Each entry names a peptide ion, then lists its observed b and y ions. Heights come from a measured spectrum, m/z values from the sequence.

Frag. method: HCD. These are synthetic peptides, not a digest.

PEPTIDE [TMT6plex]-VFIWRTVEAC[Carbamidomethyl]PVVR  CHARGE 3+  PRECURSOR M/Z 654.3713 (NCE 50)
175.119;969 [y1]
274.187;120 [y2]
329.239;749 [b1]
373.256;40 [y3]
466.289;70 [b5(2+)]
470.309;230 [y4]
476.307;999 [b2]
516.813;70 [b6(2+)]
566.347;70 [b7(2+)]
589.391;410 [b3]
630.339;60 [y5]
630.869;350 [b8(2+)]
666.387;110 [b9(2+)]
701.376;200 [y6]
775.470;110 [b4]
830.419;100 [y7]
929.487;70 [y8]
1030.535;70 [y9]

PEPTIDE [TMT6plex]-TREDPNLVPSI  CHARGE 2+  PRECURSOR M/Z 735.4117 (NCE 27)
219.134;40 [y2]
316.187;819 [y3]
415.255;40 [y4]
471.746;20 [b6(2+)]
528.288;230 [b7(2+)]
577.822;999 [b8(2+)]
626.348;60 [b9(2+)]
669.864;60 [b10(2+)]
731.389;270 [b4]
739.435;90 [y7]
1055.568;40 [b7]
1154.637;320 [b8]

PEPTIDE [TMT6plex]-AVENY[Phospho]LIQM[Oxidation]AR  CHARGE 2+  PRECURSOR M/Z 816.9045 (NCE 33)
175.119;589 [y1]
246.156;270 [y2]
301.207;999 [b1]
393.191;120 [y3]
400.276;729 [b2]
521.250;160 [y4]
529.318;500 [b3]
643.361;150 [b4]
747.418;60 [y6]
886.391;280 [b5]
999.475;450 [b6]
1104.491;80 [y8]
1112.559;529 [b7]
1233.533;50 [y9]
1240.618;250 [b8]
1458.690;80 [b10]

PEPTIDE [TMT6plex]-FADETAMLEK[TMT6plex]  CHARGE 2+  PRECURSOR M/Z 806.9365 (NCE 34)
376.276;739 [y1]
377.239;529 [b1]
448.276;280 [b2]
505.318;360 [y2]
563.303;999 [b3]
618.402;310 [y3]
692.345;290 [b4]
749.443;230 [y4]
793.393;220 [b5]
820.480;200 [y5]
864.430;270 [b6]
921.528;200 [y6]
995.471;250 [b7]
1050.570;350 [y7]
1108.555;160 [b8]
1165.597;140 [y8]
1236.634;200 [y9]
1237.597;250 [b9]

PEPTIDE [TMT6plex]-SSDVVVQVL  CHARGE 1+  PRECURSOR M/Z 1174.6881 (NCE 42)
317.202;50 [b1]
404.234;40 [b2]
519.261;999 [b3]
618.330;310 [b4]
717.398;170 [b5]
816.466;30 [b6]

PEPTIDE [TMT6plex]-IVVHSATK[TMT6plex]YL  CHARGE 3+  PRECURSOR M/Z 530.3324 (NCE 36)
295.165;40 [y2]
339.729;470 [b4(2+)]
343.254;90 [b1]
383.245;320 [b5(2+)]
418.763;80 [b6(2+)]
442.323;370 [b2]
469.287;60 [b7(2+)]
524.803;40 [y7(2+)]
541.391;999 [b3]
574.337;10 [y8(2+)]
652.423;160 [y3]
678.450;70 [b4]
753.471;290 [y4]
824.508;230 [y5]
911.540;330 [y6]

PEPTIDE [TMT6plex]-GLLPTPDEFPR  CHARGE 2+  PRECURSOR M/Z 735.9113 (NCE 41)
175.119;220 [y1]
272.172;280 [y2]
287.192;509 [b1]
380.685;10 [y6(2+)]
400.276;999 [b2]
419.240;360 [y3]
513.360;819 [b3]
548.283;719 [y4]
610.413;40 [b4]
663.310;30 [y5]
711.460;260 [b5]
760.362;130 [y6]
861.410;30 [y7]
923.540;130 [b7]
958.463;320 [y8]
1052.583;80 [b8]
1071.547;80 [y9]
1184.631;30 [y10]
1199.651;10 [b9]

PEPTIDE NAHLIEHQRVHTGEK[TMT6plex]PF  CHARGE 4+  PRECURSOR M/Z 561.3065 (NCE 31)
186.087;60 [b2]
263.139;999 [y2]
310.702;30 [y3(2+)]
323.146;160 [b3]
436.230;80 [b4]
445.906;20 [b11(3+)]
454.258;40 [y6(2+)]
498.596;30 [b13(3+)]
522.290;110 [y11(3+)]
541.610;120 [b14(3+)]
549.314;90 [b5]
550.291;100 [b9(2+)]
565.304;60 [y12(3+)]
599.826;50 [b10(2+)]
602.999;100 [y13(3+)]
620.397;80 [y3]
640.693;250 [y14(3+)]
660.696;779 [b15(3+)]
668.355;150 [b11(2+)]
678.357;80 [b6]
686.380;330 [y15(3+)]
714.401;70 [y10(2+)]
749.440;40 [y4]
782.931;80 [y11(2+)]
806.461;130 [y5]
811.911;90 [b14(2+)]
847.452;60 [y12(2+)]
903.994;80 [y13(2+)]
907.509;50 [y6]

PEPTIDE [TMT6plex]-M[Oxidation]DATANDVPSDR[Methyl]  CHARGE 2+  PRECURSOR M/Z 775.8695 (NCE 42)
189.135;999 [y1]
304.162;70 [y2]
377.206;40 [b1]
391.194;30 [y3]
488.246;330 [y4]
492.233;50 [b2]
563.270;30 [b3]
587.315;859 [y5]
664.317;20 [b4]
702.342;40 [y6]
735.354;70 [b5]
816.385;40 [y7]
887.422;190 [y8]
964.424;50 [b7]
988.469;40 [y9]
1059.506;190 [y10]
1174.533;70 [y11]

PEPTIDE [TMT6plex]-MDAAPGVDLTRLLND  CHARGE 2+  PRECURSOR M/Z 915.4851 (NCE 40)
248.088;50 [y2]
361.172;10 [y3]
361.211;160 [b1]
476.238;999 [b2]
547.275;579 [b3]
618.312;669 [b4]
630.357;50 [y5]
678.861;50 [b11(2+)]
715.365;20 [b5]
731.405;50 [y6]
772.386;130 [b6]
791.945;20 [b13(2+)]
844.489;450 [y7]
848.966;30 [b14(2+)]
871.455;80 [b7]
959.516;40 [y8]
986.481;280 [b8]
1058.584;20 [y9]
1099.566;50 [b9]
1115.605;40 [y10]
1212.658;230 [y11]
1283.695;50 [y12]
1354.733;250 [y13]

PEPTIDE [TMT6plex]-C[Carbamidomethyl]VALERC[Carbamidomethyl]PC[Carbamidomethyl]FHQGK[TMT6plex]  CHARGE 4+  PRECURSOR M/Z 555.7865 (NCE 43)
217.152;20 [y2(2+)]
349.711;50 [y4(2+)]
376.276;460 [y1]
390.201;360 [b1]
433.297;999 [y2]
479.771;210 [b6(2+)]
489.269;360 [b2]
551.787;100 [y7(2+)]
559.786;230 [b7(2+)]
560.306;430 [b3]
561.356;460 [y3]
608.312;60 [b8(2+)]
631.802;20 [y8(2+)]
673.390;140 [b4]
688.328;410 [b9(2+)]
698.415;90 [y4]
761.862;110 [b10(2+)]
774.374;20 [y10(2+)]
802.433;80 [b5]
830.916;20 [y11(2+)]
1102.567;30 [y7]

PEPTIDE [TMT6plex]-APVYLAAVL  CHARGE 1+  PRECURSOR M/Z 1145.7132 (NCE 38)
231.170;140 [y2]
301.207;999 [b1]
302.207;260 [y3]
398.260;240 [b2]
497.328;480 [b3]
660.392;500 [b4]
773.476;220 [b5]
844.513;160 [b6]
845.513;400 [y8]
915.550;60 [b7]

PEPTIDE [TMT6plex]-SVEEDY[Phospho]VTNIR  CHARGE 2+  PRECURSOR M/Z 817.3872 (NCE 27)
175.119;749 [y1]
288.203;360 [y2]
317.202;390 [b1]
402.246;100 [y3]
416.271;500 [b2]
503.294;160 [y4]
545.313;420 [b3]
674.356;220 [b4]
789.383;999 [b5]
845.392;779 [y6]
960.419;220 [y7]
1032.412;170 [b6]
1089.461;120 [y8]
1131.481;140 [b7]
1218.504;190 [y9]
1232.529;90 [b8]
1317.572;150 [y10]
1346.571;270 [b9]
1459.656;290 [b10]